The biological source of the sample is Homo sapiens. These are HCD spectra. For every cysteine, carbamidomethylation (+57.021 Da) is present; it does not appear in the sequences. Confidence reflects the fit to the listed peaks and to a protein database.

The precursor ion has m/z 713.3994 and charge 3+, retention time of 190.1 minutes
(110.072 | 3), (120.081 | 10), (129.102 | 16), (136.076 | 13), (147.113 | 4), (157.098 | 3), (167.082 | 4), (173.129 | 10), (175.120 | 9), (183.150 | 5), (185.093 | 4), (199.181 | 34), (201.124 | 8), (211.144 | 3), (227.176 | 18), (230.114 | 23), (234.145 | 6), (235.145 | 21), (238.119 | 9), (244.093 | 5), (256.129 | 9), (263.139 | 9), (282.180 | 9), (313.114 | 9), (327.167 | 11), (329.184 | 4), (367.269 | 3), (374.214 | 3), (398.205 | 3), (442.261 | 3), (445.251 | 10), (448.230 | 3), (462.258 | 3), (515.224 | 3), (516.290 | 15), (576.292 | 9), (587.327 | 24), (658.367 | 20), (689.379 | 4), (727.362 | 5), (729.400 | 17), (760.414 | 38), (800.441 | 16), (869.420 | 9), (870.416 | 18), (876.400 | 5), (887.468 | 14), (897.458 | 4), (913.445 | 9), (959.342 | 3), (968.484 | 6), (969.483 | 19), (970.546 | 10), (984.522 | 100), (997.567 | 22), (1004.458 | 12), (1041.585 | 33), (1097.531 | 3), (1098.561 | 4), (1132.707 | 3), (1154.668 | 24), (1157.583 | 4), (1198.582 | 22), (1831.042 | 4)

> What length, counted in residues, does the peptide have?
It has 24 residues.

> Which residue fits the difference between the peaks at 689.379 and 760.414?
The distance between the peaks is 71.035, which fits the residue mass of alanine (A), 71.037.

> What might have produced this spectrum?
PNVHGALAPLAIPSAAAAAAAAGR 99%

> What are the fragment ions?
  175.120 y1 +R
  374.214 y4 +AAG
  445.251 y5 +A
  516.290 y6 +A
  587.327 y7 +A
  658.367 y8 +A
  729.400 y9 +A
  800.441 y10 +A
  887.468 y11 +S
  984.522 y12 +P
  448.230 b4
  576.292 b6 +GA
  689.379 b7 +L
  760.414 b8 +A
  970.546 b10 +PL
  1041.585 b11 +A
  1154.668 b12 +I
  157.098 internal PS-CO
  167.082 internal PS-H2O
  183.150 internal PL-CO
  185.093 internal PS
  211.144 internal PL
  230.114 internal SAA
  238.119 internal PSA-H2O
  256.129 internal PSA
  282.180 internal LAP
  327.167 internal PSAA
  398.205 internal PSAAA
  110.072 Imm-H

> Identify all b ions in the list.
b4, b6, b7, b8, b10, b11 and b12.

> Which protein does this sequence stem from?
Polypyrimidine tract-binding protein 1 (PTBP1, P26599), residues 328 to 351.

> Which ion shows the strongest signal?
Ion y12 is the peak at m/z 984.522: the last 12 residues (PSAAAAAAAAGR), charge 1+.